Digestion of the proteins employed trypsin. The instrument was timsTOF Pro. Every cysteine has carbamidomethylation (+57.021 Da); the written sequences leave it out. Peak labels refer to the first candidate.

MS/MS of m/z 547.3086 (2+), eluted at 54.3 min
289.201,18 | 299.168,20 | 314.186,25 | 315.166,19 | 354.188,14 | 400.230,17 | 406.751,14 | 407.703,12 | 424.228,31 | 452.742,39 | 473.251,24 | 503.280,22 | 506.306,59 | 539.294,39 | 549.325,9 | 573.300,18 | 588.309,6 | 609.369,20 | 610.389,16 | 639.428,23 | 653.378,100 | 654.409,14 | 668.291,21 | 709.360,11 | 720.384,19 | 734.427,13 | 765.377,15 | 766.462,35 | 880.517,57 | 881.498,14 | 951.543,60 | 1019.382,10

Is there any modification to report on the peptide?
The answer is no.

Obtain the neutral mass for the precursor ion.
In daltons, 1092.603, from (m/z − 1.00728) × 2.

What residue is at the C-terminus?
It is arginine (R).

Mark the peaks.
506.306 [y_4] | 653.378 [y_5] | 766.462 [y_6] | 880.517 [y_7] | 951.543 [y_8] | 588.309 [b_6] | 503.280 [y_9-NH3 2+]

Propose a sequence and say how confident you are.
AAANLFAFLR (confidence 99%)

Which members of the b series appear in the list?
b6.

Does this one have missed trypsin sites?
Missed sites: 0.